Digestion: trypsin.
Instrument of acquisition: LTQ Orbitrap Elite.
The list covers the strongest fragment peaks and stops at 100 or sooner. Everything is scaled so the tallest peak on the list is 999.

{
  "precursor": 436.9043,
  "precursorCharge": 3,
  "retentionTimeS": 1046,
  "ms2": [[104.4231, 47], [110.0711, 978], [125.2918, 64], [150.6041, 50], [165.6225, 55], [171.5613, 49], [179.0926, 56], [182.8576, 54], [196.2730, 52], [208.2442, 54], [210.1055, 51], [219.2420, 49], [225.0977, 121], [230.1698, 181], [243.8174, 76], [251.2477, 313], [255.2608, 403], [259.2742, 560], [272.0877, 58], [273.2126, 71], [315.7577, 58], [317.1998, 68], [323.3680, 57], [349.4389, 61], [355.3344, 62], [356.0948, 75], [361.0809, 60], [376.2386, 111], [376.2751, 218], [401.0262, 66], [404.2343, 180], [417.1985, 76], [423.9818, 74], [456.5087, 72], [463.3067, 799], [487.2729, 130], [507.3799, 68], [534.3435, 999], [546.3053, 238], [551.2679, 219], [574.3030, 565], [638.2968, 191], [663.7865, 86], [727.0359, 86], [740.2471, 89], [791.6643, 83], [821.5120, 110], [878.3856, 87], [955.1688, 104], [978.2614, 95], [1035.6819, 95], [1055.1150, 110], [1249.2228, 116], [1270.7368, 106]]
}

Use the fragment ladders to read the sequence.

Given a precursor m/z of 436.9043 and a charge of 3+, the neutral mass equals 1307.691 Da.

y ions read from the C-terminal end; the starting point is water plus a proton (19.018):
y1 376.2751: +357.2573 = K(+229.16)
y2 463.3067: +87.0316 = S
y3 534.3435: +71.0368 = A
Delta mass, final y ion to intact peptide (MH+): 774.35 = a gap, left open

b ions read from the N-terminal end; the starting point is a proton (1.007):
b1 317.1998: +316.1925 = S with the terminal +229.16
b2 404.2343: +87.0345 = S
b3 551.2679: +147.0336 = M(+15.99)
b4 638.2968: +87.0289 = S

From b 638.2968, y 534.3435 and the neutral mass: 137.07 = H

The peptide matched here is [TMT6plex]-SSM[Oxidation]SHASK[TMT6plex]; its mass is calculated as 1307.691 Da.

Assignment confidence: 99%
Peak labels: imm(H) at 110.0711, int SH at 225.0977, whole tag at 230.1698, b1 at 317.1998, a2 at 376.2386, y1 at 376.2751, b2 at 404.2343, y2 at 463.3067, b3-CH4SO at 487.2729, y3 at 534.3435, b3 at 551.2679, b4-CH4SO at 574.3030, b4 at 638.2968